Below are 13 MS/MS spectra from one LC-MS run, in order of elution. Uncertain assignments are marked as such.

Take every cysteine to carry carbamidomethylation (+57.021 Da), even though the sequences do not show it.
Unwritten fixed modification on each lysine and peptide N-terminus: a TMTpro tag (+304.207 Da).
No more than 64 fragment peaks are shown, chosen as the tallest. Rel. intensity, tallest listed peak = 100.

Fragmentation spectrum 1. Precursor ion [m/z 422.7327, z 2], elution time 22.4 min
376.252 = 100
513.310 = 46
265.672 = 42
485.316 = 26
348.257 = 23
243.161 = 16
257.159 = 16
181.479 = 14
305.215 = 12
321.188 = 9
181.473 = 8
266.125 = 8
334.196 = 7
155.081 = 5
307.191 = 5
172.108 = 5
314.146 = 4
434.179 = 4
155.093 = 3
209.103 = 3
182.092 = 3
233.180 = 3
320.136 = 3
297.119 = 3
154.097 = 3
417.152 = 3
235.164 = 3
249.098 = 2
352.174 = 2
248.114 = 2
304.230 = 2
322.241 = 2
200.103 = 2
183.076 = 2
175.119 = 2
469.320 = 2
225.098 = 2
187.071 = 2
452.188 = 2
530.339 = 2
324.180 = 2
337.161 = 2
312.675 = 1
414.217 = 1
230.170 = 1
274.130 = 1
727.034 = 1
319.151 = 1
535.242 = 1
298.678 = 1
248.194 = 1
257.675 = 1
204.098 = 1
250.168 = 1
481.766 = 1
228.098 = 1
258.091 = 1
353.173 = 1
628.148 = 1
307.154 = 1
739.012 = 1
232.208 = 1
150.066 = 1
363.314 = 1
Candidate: no confident match
Observed mass: 843.451 Da

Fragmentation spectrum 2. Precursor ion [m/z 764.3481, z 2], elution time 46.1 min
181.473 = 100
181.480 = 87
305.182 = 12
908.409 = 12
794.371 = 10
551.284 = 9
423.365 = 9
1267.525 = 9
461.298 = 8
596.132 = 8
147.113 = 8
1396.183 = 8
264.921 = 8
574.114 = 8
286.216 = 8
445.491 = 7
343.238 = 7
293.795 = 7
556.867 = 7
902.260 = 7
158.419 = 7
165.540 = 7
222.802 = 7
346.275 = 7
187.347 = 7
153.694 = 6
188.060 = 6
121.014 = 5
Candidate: no reliable match
Observed mass: 1526.682 Da

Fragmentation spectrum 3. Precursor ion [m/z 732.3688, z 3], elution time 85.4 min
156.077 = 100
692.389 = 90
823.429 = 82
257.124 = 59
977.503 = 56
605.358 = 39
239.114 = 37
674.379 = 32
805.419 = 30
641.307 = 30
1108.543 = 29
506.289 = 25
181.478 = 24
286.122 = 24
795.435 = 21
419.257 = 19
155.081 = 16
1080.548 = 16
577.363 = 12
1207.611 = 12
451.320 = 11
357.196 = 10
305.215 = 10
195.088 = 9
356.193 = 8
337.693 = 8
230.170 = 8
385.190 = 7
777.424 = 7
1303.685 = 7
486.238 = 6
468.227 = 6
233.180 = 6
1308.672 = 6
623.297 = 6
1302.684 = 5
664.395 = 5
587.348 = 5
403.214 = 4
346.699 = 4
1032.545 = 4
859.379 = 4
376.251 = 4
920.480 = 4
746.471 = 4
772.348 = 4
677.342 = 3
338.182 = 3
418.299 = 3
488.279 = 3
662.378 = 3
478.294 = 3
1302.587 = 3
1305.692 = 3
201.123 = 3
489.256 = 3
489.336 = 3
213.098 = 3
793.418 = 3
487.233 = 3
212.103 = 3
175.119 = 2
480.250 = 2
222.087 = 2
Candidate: unidentified
Observed mass: 2194.085 Da

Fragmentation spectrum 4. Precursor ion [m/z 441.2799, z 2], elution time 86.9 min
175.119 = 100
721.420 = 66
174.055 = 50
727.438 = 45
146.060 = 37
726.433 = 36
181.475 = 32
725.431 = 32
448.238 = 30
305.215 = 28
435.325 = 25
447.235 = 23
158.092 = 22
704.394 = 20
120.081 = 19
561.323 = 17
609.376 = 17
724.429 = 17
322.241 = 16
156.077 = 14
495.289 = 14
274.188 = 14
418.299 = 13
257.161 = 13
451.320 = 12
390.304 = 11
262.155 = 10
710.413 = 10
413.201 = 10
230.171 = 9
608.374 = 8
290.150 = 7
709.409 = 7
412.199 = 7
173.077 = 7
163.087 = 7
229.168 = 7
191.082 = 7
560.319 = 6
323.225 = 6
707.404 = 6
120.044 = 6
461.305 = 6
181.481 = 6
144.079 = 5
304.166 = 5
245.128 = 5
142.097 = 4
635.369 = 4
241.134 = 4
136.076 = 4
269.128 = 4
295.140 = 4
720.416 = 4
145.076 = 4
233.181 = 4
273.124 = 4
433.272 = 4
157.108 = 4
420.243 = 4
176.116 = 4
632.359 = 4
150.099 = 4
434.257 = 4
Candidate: unidentified
Observed mass: 880.545 Da

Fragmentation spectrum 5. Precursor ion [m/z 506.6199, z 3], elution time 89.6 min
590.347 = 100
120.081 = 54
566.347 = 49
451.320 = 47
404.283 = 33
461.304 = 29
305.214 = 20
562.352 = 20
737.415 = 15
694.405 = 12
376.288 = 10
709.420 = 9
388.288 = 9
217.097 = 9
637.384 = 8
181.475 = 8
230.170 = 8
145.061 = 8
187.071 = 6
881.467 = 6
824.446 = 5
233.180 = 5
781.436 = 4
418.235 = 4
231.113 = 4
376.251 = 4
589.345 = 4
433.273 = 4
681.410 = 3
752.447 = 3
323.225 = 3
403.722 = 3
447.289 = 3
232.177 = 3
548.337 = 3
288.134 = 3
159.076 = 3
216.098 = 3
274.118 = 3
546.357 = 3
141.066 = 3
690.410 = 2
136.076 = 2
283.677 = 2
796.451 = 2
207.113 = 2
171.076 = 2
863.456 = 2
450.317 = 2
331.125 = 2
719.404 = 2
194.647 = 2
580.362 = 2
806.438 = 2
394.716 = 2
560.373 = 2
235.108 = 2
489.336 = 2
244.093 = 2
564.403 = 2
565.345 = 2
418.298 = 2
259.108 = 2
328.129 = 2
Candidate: LYQDGGEK 90%
Modifications: only the fixed ones
Matched intensity: 25%
Backbone bonds with an ion: 6 of 7
Observed mass: 1516.838 Da
Ions assigned: 451.320 (y1+), 580.362 (y2+), 637.384 (y3+), 694.405 (y4+), 418.298 (b1+), 709.420 (b3+), 824.446 (b4+), 881.467 (b5+), 562.352 (y2-H2O+), 806.438 (b4-H2O+), 863.456 (b5-H2O+), 796.451 (a4+), 244.093 (int. GGE), 136.076 (Imm-Y), 305.214 (cleaved tag)

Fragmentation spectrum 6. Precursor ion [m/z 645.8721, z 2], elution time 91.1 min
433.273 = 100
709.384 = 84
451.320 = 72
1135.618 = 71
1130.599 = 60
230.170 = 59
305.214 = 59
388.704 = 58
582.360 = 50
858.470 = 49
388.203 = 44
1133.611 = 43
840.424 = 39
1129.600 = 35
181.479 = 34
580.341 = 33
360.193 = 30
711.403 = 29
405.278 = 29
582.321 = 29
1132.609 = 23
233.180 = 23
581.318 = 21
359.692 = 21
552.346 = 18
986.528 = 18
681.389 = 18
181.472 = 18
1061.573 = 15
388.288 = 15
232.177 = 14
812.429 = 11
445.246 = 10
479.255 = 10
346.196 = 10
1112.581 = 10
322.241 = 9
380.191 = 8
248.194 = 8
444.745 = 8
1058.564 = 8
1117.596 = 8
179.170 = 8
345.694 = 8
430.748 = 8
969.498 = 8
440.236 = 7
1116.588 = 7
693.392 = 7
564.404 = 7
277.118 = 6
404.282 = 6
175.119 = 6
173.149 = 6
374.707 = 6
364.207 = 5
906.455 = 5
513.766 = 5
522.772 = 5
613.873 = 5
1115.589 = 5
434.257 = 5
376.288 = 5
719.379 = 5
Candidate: not identified
Observed mass: 1289.730 Da

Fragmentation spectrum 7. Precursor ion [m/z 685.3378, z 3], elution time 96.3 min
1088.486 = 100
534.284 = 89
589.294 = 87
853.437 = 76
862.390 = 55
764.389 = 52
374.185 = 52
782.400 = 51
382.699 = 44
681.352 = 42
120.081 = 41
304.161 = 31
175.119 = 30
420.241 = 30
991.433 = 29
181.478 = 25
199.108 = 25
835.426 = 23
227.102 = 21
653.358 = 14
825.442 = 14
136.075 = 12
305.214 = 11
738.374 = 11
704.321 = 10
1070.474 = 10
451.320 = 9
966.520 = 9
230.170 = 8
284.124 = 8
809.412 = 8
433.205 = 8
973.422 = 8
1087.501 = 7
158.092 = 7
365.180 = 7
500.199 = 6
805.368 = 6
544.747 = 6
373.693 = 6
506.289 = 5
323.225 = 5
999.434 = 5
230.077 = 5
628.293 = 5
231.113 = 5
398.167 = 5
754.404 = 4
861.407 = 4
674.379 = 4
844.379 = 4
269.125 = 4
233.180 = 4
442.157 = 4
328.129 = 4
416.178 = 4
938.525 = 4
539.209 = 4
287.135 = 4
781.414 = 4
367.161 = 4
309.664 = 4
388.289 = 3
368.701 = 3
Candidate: unidentified
Observed mass: 2052.992 Da

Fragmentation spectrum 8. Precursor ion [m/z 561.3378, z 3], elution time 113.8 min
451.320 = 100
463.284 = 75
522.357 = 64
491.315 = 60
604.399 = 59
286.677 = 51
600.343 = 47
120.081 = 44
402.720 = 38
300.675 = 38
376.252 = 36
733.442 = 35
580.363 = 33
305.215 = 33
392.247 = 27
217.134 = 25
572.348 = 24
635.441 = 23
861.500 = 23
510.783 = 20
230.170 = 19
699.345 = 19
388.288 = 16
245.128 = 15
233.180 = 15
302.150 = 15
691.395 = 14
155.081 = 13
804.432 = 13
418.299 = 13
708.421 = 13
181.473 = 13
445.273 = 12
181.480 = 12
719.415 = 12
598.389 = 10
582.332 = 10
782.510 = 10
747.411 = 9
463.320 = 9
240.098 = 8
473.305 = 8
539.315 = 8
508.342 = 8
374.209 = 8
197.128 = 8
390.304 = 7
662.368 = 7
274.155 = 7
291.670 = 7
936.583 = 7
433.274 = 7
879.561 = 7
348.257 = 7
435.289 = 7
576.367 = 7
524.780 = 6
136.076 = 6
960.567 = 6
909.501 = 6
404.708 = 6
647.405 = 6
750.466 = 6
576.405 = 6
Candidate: SVLEQLQEK 99%
Modifications: only the fixed ones
Matched intensity: 33%
Backbone bonds with an ion: 8 of 8
Observed mass: 1680.992 Da
Ions assigned: 451.320 (y1+), 580.363 (y2+), 708.421 (y3+), 392.247 (b1+), 491.315 (b2+), 604.399 (b3+), 733.442 (b4+), 861.500 (b5+), 691.395 (y3-NH3+), 473.305 (b2-H2O+), 463.320 (a2+), 576.405 (a3+), 305.215 (cleaved tag)
Likely also present: ASHFGPFIAK (3+), giving 463.284 (b2+), 522.357 (y2+), 600.343 (b3+), 635.441 (y3+), 747.411 (b4+), 782.510 (y4+), 804.432 (b5+), 879.561 (y5+), 936.583 (y6+)

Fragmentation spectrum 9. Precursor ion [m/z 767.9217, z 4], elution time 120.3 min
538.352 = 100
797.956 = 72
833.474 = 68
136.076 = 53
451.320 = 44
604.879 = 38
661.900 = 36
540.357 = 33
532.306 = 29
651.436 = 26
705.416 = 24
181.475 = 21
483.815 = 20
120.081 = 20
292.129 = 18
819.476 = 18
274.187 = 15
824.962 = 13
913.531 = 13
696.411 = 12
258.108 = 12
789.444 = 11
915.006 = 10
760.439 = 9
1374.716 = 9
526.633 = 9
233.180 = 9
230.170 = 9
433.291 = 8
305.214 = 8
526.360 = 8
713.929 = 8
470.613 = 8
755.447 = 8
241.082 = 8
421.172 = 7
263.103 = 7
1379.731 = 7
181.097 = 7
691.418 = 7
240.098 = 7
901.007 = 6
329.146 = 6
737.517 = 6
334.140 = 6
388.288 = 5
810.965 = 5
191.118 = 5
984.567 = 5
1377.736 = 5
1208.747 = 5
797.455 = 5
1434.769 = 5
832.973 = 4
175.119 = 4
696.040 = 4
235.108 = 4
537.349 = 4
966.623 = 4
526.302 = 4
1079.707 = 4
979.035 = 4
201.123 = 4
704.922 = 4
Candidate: no peptide assigned
Observed mass: 3067.658 Da

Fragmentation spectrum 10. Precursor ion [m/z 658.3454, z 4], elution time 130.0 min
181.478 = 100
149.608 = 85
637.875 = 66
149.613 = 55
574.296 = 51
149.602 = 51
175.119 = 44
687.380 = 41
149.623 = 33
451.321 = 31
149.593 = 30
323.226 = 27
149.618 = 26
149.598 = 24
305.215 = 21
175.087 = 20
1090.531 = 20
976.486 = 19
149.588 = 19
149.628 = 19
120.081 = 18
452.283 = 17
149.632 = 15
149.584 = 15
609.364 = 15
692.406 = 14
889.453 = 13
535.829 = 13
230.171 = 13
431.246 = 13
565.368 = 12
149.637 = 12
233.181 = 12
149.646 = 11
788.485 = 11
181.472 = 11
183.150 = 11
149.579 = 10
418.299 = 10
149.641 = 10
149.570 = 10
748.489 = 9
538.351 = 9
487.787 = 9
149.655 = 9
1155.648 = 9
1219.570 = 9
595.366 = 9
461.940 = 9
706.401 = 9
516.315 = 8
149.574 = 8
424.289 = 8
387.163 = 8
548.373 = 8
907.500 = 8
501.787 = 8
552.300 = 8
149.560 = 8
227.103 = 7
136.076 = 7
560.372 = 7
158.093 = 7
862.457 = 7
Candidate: no confident match
Observed mass: 2629.352 Da

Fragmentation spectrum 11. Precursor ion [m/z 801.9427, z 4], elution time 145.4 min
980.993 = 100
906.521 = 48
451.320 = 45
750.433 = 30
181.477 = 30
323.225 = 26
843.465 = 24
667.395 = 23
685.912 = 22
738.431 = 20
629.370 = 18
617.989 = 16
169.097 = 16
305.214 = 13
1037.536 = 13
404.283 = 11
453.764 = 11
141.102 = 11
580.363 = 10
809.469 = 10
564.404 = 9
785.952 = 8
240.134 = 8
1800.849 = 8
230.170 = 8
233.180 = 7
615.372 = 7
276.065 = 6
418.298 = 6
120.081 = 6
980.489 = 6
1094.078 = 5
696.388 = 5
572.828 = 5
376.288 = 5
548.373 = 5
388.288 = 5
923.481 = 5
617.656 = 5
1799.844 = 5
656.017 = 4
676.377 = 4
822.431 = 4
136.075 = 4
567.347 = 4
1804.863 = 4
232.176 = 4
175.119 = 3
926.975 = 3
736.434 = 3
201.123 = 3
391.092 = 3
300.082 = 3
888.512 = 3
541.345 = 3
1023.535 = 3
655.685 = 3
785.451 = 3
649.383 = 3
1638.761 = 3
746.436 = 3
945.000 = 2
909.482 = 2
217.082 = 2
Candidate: unidentified
Observed mass: 3203.742 Da

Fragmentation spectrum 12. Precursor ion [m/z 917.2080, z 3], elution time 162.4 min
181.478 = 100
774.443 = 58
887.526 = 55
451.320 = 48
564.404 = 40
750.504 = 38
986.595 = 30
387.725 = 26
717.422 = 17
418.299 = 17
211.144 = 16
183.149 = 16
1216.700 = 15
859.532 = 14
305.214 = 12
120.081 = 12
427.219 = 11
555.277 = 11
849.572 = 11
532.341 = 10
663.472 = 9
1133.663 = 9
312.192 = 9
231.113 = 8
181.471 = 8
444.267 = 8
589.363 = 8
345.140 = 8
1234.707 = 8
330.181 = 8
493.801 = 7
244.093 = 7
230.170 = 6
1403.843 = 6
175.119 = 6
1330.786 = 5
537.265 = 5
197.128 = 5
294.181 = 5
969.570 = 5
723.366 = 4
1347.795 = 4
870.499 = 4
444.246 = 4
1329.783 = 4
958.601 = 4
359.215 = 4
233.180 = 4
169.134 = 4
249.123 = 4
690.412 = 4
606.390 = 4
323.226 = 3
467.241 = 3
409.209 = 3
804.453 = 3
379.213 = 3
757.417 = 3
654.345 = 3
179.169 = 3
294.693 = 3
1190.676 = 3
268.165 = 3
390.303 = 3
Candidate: not identified
Observed mass: 2748.602 Da
Several fragments fit a peptide of similar m/z: LNGQGLVFTLPLTDQVSVIK (3+), giving 451.320 (y1+), 532.341 (b2+), 564.404 (y2+), 589.363 (b3+), 663.472 (y3+), 717.422 (b4+), 750.504 (y4+), 774.443 (b5+), 849.572 (y5+), 887.526 (b6+), 986.595 (b7+), 1133.663 (b8+), 1234.707 (b9+), 1347.795 (b10+), 1403.843 (y10+)

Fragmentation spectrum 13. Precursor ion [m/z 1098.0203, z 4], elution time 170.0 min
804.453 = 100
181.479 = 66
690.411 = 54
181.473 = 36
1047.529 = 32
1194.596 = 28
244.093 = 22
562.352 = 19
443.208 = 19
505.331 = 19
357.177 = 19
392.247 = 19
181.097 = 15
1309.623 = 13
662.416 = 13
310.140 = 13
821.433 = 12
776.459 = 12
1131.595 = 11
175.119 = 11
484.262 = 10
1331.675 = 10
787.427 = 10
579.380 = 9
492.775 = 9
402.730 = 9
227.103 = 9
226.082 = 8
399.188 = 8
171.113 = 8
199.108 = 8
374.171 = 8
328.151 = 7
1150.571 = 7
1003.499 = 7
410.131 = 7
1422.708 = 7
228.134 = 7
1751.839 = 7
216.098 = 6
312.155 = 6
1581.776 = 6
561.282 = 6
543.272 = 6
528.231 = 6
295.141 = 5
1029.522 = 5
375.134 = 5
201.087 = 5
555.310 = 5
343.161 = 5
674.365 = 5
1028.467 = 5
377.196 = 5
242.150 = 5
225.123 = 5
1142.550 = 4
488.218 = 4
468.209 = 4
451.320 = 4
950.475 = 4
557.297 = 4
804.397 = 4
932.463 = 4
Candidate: no peptide assigned
Observed mass: 4388.052 Da

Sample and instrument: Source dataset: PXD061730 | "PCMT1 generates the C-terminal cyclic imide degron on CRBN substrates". The study covers Homo sapiens and Mus musculus. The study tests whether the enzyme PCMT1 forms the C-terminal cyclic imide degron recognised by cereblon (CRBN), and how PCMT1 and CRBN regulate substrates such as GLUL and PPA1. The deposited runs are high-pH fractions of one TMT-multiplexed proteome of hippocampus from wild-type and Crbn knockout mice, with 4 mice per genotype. Sample conditions: run type: fraction series; material: hippocampus; tmt channels: wild type and Crbn knockout mice (4 each); fraction: 10. Protease used: trypsin. Mass spectrometer: Orbitrap Eclipse. Fragmentation method: HCD.